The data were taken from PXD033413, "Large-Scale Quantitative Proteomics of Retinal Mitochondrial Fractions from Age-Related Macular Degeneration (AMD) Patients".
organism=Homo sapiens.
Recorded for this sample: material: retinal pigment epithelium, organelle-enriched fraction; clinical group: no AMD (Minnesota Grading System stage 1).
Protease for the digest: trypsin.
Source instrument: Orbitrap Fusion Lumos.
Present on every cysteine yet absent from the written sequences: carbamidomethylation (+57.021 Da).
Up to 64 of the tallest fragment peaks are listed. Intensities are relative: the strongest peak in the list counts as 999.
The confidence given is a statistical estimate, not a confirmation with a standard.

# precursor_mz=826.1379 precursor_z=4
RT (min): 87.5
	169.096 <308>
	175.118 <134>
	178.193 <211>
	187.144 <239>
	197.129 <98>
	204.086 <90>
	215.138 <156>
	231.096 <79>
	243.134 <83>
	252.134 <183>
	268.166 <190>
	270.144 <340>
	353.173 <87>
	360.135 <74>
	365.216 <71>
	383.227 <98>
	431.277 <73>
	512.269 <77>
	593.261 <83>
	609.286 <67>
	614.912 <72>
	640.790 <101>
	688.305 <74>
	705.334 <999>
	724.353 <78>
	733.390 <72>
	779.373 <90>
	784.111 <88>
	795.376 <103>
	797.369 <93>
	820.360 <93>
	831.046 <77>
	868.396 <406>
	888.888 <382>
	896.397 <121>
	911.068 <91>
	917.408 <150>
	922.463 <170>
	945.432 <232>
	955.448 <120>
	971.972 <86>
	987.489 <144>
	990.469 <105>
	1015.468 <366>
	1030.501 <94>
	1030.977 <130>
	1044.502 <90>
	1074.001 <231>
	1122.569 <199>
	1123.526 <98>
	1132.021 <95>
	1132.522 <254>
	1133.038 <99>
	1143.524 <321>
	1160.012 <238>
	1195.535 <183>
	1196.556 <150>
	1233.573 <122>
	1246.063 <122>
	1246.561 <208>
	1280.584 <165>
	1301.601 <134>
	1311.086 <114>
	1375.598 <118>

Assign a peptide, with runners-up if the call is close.
GLPATLEETAGDSGLIHCQAHQFYPSMSQR
Probability: 0.99
Could also be: none found

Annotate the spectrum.
175.118 y1, 705.334 y6, 353.173 y6++, 868.396 y7, 1015.468 y8, 1143.524 y9, 1280.584 y10, 640.790 y10++, 820.360 y13++, 888.888 y14++, 945.432 y15++, 1074.001 y18++, 1160.012 y20++, 1195.535 y21++, 797.369 y21+++, 1246.063 y22++, 831.046 y22+++, 268.166 b3, 688.305 y6-NH3, 169.096 internal PA, 187.144 internal TL-CO, 197.129 internal TL-H2O, 215.138 internal TL, 231.096 internal ET, 243.134 internal LE, 252.134 internal PAT-H2O, 270.144 internal PAT, 360.135 internal CQA, 383.227 internal LPAT, 512.269 internal PATLE, 1246.561 y22++ 13C

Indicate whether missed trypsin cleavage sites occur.
Count: 0.

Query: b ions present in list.
b3.

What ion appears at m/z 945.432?
m/z 945.432: y15++, the last 15 residues (IHCQAHQFYPSMSQR), charge 2+.